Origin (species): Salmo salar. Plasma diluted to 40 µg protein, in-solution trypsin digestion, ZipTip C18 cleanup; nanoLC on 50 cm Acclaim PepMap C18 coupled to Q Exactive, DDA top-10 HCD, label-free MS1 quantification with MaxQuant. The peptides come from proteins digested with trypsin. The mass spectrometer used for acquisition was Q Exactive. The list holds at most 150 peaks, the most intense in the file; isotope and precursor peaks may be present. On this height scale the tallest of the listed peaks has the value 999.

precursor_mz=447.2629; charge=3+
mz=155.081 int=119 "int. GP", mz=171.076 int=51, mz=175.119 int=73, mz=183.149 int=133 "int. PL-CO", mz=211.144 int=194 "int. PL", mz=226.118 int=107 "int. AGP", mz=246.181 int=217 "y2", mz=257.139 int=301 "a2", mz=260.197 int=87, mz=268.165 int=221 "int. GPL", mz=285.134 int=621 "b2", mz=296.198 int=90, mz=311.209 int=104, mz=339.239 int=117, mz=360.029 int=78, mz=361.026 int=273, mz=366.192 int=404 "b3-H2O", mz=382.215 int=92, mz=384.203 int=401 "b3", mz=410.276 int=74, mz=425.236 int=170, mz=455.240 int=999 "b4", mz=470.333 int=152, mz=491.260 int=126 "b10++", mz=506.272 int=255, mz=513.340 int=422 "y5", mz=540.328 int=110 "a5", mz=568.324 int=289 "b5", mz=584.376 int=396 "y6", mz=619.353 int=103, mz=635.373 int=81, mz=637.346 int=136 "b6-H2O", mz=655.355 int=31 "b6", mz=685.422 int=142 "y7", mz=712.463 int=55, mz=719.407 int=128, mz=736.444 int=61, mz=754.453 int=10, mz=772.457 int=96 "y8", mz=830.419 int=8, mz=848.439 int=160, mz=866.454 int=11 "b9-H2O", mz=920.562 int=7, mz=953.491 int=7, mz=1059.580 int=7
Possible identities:
1. HFVALSTAGPLVK (confidence 99%)
PTMs: none | Molecular formula: C63H102N16O16 | Calculated monoisotopic mass: 1338.7660 Da | Explained intensity: 71% | Bonds covered: 9 of 12 | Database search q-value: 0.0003 | From protein: Glucose-6-phosphate isomerase (LOC106587569, A0A1S3PV75) | Species: Salmo salar | Stretches of unproven order: H1-F2, G9-P10, V12-K13